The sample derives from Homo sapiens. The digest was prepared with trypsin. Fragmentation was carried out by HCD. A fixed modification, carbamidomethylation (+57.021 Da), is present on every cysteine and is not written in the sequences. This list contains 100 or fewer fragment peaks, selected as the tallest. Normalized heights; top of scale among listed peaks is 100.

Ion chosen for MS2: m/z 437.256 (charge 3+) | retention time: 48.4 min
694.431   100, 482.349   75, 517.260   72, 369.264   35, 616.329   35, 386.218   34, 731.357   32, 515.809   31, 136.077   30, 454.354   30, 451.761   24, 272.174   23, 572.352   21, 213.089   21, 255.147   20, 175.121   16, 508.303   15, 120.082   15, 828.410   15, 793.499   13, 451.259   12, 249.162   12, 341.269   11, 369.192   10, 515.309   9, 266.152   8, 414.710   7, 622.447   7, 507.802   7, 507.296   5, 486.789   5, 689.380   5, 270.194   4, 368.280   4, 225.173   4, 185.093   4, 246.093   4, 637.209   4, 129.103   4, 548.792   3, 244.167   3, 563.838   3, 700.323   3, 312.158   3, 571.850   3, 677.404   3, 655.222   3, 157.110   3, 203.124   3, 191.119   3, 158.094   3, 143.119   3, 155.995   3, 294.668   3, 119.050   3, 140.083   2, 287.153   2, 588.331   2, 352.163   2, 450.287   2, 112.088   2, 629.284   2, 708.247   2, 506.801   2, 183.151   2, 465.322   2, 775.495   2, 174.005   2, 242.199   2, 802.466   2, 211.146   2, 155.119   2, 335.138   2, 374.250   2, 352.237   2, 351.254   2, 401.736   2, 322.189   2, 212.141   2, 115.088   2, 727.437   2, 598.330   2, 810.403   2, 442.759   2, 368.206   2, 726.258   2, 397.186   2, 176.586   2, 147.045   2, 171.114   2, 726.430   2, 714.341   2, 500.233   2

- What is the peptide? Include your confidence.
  {"RIVLPDVMNPR": "high, 99%"}

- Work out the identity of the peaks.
  immonium R-NH3 112.088 | y1-H2O 157.110 | y1-NH3 158.094 | y1 175.121 | int LP-CO 183.151 | int PD-CO 185.093 | int LP 211.146 | int PD 213.089 | a2 242.199 | int MN 246.093 | y2-NH3 255.147 | b2 270.194 | y2 272.174 | int PDV 312.158 | a3 341.269 | b3-H2O 351.254 | b3-NH3 352.237 | y3-H2O 368.206 | y3-NH3 369.192 | b3 369.264 | y3 386.218 | y7²⁺ 414.710 | a4 454.354 | b4-NH3 465.322 | b4 482.349 | y4-NH3 500.233 | y4 517.260 | y5 616.329 | b6-NH3 677.404 | b6 694.431 | y6 731.357 | b7-H2O 775.495 | b7 793.499 | y7-H2O 810.403 | y7 828.410

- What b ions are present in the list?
  b2, b3, b4, b6 and b7.

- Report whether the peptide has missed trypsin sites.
  1 left uncut: after R1.

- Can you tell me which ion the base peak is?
  The annotation at m/z 694.431 is b6, which stands for the first 6 residues (RIVLPD), charge 1+.